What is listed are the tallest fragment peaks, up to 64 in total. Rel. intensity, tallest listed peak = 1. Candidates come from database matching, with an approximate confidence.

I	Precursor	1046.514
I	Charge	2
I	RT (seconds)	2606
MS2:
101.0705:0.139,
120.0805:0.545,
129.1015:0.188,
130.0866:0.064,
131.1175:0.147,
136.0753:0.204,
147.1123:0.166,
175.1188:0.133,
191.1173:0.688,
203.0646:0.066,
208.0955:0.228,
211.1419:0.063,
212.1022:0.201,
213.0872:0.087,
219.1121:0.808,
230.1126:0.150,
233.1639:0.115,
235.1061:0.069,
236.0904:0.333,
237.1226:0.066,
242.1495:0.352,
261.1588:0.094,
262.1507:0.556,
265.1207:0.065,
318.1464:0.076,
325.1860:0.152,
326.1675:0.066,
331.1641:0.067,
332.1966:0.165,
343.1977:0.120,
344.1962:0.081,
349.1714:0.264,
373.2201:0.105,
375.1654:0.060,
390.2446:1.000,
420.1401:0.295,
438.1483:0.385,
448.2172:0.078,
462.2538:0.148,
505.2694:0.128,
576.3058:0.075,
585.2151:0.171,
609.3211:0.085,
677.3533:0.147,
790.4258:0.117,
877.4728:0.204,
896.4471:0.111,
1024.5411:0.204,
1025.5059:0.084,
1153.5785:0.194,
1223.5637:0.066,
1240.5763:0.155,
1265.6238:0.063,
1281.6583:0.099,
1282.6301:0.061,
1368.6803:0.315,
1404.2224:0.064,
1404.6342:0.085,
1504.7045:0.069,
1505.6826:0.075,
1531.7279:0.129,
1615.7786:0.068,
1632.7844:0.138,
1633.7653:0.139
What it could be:
1. AFLQTYSQEFSLTADSRK, 0.99
PTMs: none | Molecular formula: C93H142N24O31 | Calculated monoisotopic mass: 2091.0273 Da | Bonds covered: 14 of 17 | Observed mass: 2091.013 Da
Peak assignments:
390.2446 y3+
219.1121 b2+
191.1173 a2+
120.0805 imm F
242.1495 int. LQ
1368.6803 y12+
877.4728 y8+
1024.5411 y9+
136.0753 imm Y
212.1022 int. QT-H2O
1153.5785 y10+
129.1015 y1-H2O+
147.1123 y1+
332.1966 b3+
325.1860 int. LQT-H2O
230.1126 int. QT
677.3533 y6+
101.0705 imm Q
1632.7844 y14+
1531.7279 y13+
505.2694 y4+
343.1977 int. LQT
233.1639 int. FL-CO
373.2201 y3-NH3+
1281.6583 y11+
261.1588 int. FL
576.3058 y5+
235.1061 int. FS
1615.7786 y14-NH3+
203.0646 int. DS
130.0866 y1-NH3+

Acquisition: Experimental condition: run type: standard. Fragmentation type: HCD. Source: synthetic peptides.